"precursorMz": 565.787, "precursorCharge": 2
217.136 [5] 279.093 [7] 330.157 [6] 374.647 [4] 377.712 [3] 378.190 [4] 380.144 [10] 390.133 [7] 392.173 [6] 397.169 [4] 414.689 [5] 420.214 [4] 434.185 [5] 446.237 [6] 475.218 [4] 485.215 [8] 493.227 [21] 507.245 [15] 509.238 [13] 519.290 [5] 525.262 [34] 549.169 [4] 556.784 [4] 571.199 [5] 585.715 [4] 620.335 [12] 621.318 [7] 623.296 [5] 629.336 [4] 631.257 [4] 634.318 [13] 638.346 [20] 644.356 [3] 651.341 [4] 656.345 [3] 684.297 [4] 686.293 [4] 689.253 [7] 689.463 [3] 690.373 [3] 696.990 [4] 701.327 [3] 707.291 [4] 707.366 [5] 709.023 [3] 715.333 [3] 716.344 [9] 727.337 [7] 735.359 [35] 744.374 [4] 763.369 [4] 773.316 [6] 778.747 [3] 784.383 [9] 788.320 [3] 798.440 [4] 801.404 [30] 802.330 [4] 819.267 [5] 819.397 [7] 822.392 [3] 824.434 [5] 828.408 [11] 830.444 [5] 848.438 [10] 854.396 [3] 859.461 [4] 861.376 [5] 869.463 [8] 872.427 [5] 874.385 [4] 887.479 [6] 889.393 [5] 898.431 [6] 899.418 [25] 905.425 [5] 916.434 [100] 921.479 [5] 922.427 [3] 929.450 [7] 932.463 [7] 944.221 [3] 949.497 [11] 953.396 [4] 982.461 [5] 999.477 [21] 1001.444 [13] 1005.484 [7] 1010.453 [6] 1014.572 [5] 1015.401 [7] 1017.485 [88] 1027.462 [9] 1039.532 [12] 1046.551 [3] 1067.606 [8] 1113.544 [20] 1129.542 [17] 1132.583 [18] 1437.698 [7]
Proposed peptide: LTDYLKNTY
How sure: near certain
Formula: C52H79N11O17
Monoisotopic mass: 1129.5655 Da
Matched intensity: 51%
Bonds covered: 8 of 8
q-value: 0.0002
From protein: Dipeptidyl peptidase 4 (DPP4, P27487)
Taxon: Homo sapiens
Measured neutral mass: 1129.559 Da
Fragment assignments:
- y7, 916.434
- y8, 1017.485
- y4, 525.262
- y6, 801.404
- y7-NH3, 899.418
- b4, 493.227
- y8-H2O, 999.477
- y5, 638.346
- y4-H2O, 507.245
- y8^2, 509.238
- y5-H2O, 620.335
- b8, 949.497
- b7, 848.438
- y3-NH3, 380.144
- y6-NH3, 784.383
- b8-NH3, 932.463
- DY internal, 279.093
- y5-NH3, 621.318
- DYL internal, 392.173
- y7-H2O, 898.431
- b3, 330.157
- YLKN internal, 519.290
- b7-H2O, 830.444
- p-H2O^2, 556.784
- y3, 397.169
- b4-H2O, 475.218

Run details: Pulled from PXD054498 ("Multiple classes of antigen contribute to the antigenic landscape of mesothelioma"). Sample: Homo sapiens. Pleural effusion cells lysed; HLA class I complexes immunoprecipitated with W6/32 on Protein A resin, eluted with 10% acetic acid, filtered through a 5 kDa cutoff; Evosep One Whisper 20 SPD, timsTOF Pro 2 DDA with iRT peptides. Experimental condition: material: pleural effusion cells; clinical group: epithelioid malignant pleural mesothelioma; extract: HLA class I peptides (W6/32 immunoprecipitation). Proteolytic digestion was not part of the sample preparation. Instrument used: Bruker Daltonics timsTOF series.